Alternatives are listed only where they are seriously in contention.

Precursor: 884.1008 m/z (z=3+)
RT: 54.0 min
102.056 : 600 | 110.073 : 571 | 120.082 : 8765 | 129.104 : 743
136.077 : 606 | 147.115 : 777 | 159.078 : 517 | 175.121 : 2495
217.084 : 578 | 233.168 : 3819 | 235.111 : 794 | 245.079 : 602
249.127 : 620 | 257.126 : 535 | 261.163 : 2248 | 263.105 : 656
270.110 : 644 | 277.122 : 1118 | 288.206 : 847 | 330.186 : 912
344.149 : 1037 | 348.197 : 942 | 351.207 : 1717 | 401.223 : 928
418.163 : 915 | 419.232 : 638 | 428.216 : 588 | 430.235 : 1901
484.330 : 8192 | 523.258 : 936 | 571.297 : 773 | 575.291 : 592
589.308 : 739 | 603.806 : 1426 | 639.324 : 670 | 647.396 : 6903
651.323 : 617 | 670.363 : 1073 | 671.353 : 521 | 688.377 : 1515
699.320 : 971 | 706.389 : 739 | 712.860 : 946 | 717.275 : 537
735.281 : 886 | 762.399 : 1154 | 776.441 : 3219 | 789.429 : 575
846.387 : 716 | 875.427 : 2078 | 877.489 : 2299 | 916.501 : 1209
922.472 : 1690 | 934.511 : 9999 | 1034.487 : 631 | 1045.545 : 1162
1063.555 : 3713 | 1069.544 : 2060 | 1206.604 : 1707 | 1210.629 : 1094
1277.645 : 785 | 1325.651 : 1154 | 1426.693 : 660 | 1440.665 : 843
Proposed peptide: FLSASTVTSNDTTDFEGTEYPVIR
Certainty: 0.99
Molecular formula: C116H176N28O43; Calculated monoisotopic mass: 2649.2446 Da; Precursor error: +13.6 ppm; Share of listed intensity explained: 71%; Precursor neutral mass: 2649.281 Da; Residues the ladder does not order: F1-L2, S5-V7, T8-T12, P21-V22
Assigned peaks:
* 175.121 = y1
* 288.206 = y2
* 484.330 = y4
* 647.396 = y5
* 776.441 = y6
* 877.489 = y7
* 934.511 = y8
* 1063.555 = y9
* 1210.629 = y10
* 1325.651 = y11
* 1426.693 = y12
* 261.163 = b2
* 348.197 = b3
* 419.232 = b4
* 706.389 = b7
* 1440.665 = b14
* 916.501 = y8-18
* 1045.545 = y9-18
* 330.186 = b3-18
* 401.223 = b4-18
* 589.308 = b6-18
* 688.377 = b7-18
* 789.429 = b8-18
* 233.168 = a2
* 159.078 = int(SA)
* 217.084 = int(DT)
* 235.111 = int(DF-28)
* 249.127 = int(FE-28)
* 263.105 = int(DF)
* 277.122 = int(FE)
* 418.163 = int(TSND)
* 102.056 = imm E
* 120.082 = imm F
* 136.077 = imm Y

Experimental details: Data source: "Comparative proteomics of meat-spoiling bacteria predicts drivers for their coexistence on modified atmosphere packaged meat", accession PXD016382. Sample details: material: bacterial cells; medium: meat simulation medium; time: exponential growth phase. For digestion, trypsin was used. Spectra were recorded on Q Exactive HF-X using HCD fragmentation.